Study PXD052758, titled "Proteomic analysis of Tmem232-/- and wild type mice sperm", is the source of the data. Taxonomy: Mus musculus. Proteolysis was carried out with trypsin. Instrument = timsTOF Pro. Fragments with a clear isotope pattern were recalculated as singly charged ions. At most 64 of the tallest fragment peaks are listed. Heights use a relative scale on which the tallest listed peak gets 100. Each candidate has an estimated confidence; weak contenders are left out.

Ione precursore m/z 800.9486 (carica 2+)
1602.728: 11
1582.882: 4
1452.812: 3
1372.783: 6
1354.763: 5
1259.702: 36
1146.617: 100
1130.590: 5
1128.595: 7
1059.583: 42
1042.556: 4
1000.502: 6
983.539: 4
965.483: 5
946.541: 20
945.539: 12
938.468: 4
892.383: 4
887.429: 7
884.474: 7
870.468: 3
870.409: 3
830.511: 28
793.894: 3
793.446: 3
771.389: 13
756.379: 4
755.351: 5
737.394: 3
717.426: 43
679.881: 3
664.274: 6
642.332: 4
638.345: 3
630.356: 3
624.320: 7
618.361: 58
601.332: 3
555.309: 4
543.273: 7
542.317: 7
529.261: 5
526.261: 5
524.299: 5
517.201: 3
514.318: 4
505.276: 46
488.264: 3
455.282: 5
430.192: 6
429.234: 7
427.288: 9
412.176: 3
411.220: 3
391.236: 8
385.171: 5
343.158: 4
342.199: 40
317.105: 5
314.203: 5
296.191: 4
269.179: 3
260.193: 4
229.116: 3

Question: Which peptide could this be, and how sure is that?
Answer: LDILSNDLVINMLK, 0.99

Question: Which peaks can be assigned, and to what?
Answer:
b2+	229.116
y2+	260.193
a3+	314.203
b3+	342.199
internal NDL	343.158
y3+	391.236
a4+	427.288
internal DILS	429.234
internal LSND	430.192
b4+	455.282
y4+	505.276
b5-H2O+	524.299
b5+	542.317
y5-NH3+	601.332
y5+	618.361
y11++	630.356
b6-H2O+	638.345
y6+	717.426
b7+	771.389
y7+	830.511
b8+	884.474
y8+	945.539
b9+	983.539
y9-NH3+	1042.556
y9+	1059.583
y10-H2O+	1128.595
y10+	1146.617
y11+	1259.702
y12-H2O+	1354.763
y12+	1372.783

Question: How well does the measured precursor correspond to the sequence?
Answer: m/z calculated: 800.9526. Resulting error: -5.0 ppm.

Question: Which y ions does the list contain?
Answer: y2, y3, y4, y5, y6, y7, y8, y9, y10, y11 and y12.

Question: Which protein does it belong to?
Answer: Fructose-1,6-bisphosphatase 1 (Fbp1, Q9QXD6), residues 74 to 87 (not unique: other genes encoding it, 1).

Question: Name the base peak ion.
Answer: Identity of m/z 1146.617: y10+ - the last 10 residues (SNDLVINMLK), charge 1+.